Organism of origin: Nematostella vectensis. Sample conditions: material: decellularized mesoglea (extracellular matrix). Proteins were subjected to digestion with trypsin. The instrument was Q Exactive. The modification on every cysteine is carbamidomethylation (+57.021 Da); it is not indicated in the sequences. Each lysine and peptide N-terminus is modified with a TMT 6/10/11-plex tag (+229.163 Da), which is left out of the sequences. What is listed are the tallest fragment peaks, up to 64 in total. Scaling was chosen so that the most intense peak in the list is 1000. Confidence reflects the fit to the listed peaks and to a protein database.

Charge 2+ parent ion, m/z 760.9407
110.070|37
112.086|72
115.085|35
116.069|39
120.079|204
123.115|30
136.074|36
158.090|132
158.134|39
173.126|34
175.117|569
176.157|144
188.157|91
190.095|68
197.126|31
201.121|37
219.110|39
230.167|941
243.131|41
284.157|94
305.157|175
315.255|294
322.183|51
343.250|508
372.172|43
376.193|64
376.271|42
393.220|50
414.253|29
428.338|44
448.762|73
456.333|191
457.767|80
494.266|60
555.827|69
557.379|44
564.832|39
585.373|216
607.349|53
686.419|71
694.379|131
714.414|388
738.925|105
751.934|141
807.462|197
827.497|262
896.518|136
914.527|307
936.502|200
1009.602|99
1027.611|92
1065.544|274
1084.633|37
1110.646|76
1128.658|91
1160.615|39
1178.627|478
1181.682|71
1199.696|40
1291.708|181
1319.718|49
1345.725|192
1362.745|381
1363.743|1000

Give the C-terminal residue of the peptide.
Arginine, symbol R.

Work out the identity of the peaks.
112.086 Imm-R-NH3 | 120.079 Imm-F | 158.090 y1-NH3 | 173.126 internal IS-CO | 175.117 y1 | 201.121 internal IS | 219.110 internal AF | 230.167 intact tag | 243.131 internal LE | 305.157 y2-NH3 | 315.255 a1 | 322.183 y2 | 343.250 b1 | 372.172 internal LEE | 376.193 y3-NH3 | 393.220 y3 | 428.338 a2 | 456.333 b2 | 494.266 y4 | 557.379 a3 | 585.373 b3 | 607.349 y5 | 686.419 a4 | 694.379 y6 | 714.414 b4 | 751.934 parent-H2O(2+) | 807.462 y7 | 827.497 b5 | 896.518 b6-H2O | 914.527 b6 | 936.502 y8 | 1009.602 b7-H2O | 1027.611 b7 | 1065.544 y9 | 1110.646 b8-H2O | 1128.658 b8 | 1160.615 y10-H2O | 1178.627 y10 | 1181.682 b9-H2O | 1199.696 b9

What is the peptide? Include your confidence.
#1 LLEEISLTAFR, very strong

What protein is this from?
Uncharacterized protein (NEMVEDRAFT_v1g238213, A7RH32), residues 120 to 130.

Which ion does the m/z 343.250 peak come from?
The peak at m/z 343.250 is assigned to b1, which represents the first residue (L), charge 1+.

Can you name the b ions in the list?
b1, b2, b3, b4, b5, b6, b7, b8 and b9.